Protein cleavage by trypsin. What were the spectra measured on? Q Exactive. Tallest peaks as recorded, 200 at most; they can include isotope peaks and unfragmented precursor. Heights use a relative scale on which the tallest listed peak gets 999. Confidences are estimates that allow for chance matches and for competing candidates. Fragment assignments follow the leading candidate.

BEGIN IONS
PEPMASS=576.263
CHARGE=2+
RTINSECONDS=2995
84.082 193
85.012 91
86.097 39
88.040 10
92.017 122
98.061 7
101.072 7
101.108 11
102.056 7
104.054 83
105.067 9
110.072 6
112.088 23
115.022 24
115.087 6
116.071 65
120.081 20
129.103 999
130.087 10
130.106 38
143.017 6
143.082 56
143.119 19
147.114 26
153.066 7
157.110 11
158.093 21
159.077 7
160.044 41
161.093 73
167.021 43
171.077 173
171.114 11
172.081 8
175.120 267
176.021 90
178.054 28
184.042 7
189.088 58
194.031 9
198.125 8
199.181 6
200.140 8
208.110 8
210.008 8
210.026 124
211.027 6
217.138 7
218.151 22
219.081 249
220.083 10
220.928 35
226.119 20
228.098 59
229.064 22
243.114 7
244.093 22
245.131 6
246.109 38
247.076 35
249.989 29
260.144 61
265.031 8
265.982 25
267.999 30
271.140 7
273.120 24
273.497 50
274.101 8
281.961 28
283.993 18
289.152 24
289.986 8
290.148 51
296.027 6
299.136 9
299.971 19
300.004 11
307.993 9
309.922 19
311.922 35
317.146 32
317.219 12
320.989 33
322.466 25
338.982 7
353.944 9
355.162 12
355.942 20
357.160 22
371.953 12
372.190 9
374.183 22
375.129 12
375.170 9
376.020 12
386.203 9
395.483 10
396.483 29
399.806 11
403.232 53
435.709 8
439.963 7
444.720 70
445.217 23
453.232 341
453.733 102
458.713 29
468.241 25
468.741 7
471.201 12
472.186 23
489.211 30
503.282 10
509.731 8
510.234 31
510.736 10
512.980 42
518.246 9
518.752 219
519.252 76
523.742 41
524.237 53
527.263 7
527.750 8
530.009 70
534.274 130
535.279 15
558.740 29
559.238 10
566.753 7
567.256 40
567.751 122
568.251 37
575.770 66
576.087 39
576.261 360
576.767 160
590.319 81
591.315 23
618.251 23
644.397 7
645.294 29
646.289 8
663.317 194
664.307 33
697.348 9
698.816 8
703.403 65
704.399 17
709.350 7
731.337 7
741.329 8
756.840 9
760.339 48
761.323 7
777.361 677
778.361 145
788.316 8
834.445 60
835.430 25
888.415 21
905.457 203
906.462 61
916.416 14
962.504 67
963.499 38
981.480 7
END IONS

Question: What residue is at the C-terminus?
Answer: That is arginine (R).

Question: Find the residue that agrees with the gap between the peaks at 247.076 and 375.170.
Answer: The spacing comes out at 128.094. That corresponds to lysine (K), residue mass 128.095.

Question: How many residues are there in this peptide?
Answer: Its length is 9 residues.

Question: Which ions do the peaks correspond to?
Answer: 175.120 is y_1, 290.148 is y_2, 403.232 is y_3, 534.274 is y_4, 663.317 is y_5, 777.361 is y_6, 905.457 is y_7, 453.232 is y_7++, 518.752 is y_8++, 247.076 is b_2, 375.170 is b_3, 489.211 is b_4, 157.110 is y_1-H2O, 158.093 is y_1-NH3, 273.120 is y_2-NH3, 386.203 is y_3-NH3, 646.289 is y_5-NH3, 760.339 is y_6-NH3, 444.720 is y_7-NH3++, 510.234 is y_8-NH3++, 229.064 is b_2-H2O, 357.160 is b_3-H2O, 471.201 is b_4-H2O, 472.186 is b_4-NH3, 88.040 is a_1, 219.081 is a_2, 567.256 is precursor-H2O++, 567.751 is precursor-NH3++, 217.138 is int MI-CO, 244.093 is int NE, 245.131 is int MI, 260.144 is int MK, 372.190 is int KNE, 84.082 is K-NH3 immonium, 86.097 is L/I immonium, 101.108 is K immonium, 102.056 is E immonium, 104.054 is M immonium, 112.088 is R-NH3 immonium, 220.083 is a_2 13C, 445.217 is y_7-NH3++ 13C, 453.733 is y_7++ 13C, 510.736 is y_8-NH3++ 13C, 519.252 is y_8++ 13C, 535.279 is y_4 13C, 568.251 is precursor-NH3++ 13C, 778.361 is y_6 13C, 906.462 is y_7 13C

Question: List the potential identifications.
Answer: DMKNEMIDR, 99%